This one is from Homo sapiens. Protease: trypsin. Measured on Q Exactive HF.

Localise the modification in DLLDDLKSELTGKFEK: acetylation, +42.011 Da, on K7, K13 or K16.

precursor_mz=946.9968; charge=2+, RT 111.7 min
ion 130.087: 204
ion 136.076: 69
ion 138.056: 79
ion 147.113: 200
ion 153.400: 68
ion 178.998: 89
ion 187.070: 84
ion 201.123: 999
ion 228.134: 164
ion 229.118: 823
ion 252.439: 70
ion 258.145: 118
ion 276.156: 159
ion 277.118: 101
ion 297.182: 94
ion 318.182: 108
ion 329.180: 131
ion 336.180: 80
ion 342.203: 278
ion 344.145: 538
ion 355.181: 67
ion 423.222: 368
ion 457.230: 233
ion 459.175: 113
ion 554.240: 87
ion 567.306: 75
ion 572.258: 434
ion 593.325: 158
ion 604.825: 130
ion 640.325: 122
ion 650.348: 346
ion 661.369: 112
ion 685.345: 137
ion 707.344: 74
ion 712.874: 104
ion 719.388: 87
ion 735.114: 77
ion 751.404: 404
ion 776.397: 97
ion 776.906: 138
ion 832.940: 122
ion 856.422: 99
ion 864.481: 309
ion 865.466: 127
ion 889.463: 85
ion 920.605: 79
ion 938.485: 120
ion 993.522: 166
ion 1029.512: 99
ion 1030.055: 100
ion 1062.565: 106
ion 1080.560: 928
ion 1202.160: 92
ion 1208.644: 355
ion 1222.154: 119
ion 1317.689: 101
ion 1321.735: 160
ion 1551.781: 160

Result: site K13, DLLDDLKSELTGK(+42.01)FEK. It is K13, and not K16, that fits y1 at 147.113, y2 at 276.156 and y3 at 423.222. The fragment evidence, y5 at 650.348, y6 at 751.404 and y9 at 1080.560, agrees with K13 but not with K7.

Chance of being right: 99%
What each peak is: 201.123: a2, 1080.560: y9, 229.118: b2, 344.145: int. LDD, 572.258: b5, 751.404: y6, 423.222: y3, 1208.644: y10, 650.348: y5, 864.481: y7, 342.203: b3, 457.230: b4, 130.087: y1-17, 147.113: y1, 993.522: y8, 228.134: int. GK(+42.01), 1321.735: y11, 1551.781: y13, 276.156: y2, 593.325: y4, 776.906: y13^2 isotope, 685.345: b6, 329.180: int. TGK(+42.01), 604.825: y10^2, 832.940: y14^2, 938.485: parent-17^2, 258.145: y2-18, 661.369: y11^2, 318.182: int. K(+42.01)F, 277.118: int. FE, 1029.512: b9, 776.397: y13^2, 554.240: b5-18